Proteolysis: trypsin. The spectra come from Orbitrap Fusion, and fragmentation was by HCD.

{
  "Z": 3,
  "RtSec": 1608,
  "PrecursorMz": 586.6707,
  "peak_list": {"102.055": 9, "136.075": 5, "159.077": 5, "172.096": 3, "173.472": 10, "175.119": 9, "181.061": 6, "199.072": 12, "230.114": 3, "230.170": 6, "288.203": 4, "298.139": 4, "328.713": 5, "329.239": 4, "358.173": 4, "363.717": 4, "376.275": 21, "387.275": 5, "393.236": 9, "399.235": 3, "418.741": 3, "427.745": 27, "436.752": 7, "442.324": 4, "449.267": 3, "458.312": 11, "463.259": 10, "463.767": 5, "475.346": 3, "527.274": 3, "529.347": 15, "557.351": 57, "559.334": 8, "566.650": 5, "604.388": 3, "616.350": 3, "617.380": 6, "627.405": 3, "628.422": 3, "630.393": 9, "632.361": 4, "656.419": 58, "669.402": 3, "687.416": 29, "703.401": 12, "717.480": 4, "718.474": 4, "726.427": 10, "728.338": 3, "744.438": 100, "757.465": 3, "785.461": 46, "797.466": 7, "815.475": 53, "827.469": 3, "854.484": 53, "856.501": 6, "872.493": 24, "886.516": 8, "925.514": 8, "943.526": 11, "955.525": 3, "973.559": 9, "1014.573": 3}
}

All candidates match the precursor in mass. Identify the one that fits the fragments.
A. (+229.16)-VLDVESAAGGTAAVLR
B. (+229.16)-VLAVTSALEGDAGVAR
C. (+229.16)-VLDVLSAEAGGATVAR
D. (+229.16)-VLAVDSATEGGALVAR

(+229.16)-VLDVESAAGGTAAVLR, choice A.

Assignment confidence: 0.99
Identified fragments: y8 = 744.438, b4 = 656.419, b3 = 557.351, y9 = 815.475, b6-H2O = 854.484, b5 = 785.461, y7 = 687.416, b6 = 872.493, y5 = 529.347, y4 = 458.312, b7 = 943.526, y8-H2O = 726.427, y6 = 630.393, imm. E = 102.055, y1 = 175.119, y10 = 886.516, b7-H2O = 925.514, y9-H2O = 797.466, whole tag = 230.170, internal SA = 159.077, y3 = 387.275, b1 = 329.239, y2 = 288.203, y8-H2O 2+ = 363.717, b2 = 442.324, a5 = 757.465, y9-H2O 2+ = 399.235, y11-H2O = 955.525, b8 = 1014.573, internal SAA = 230.114, y7-H2O = 669.402, a4 = 628.422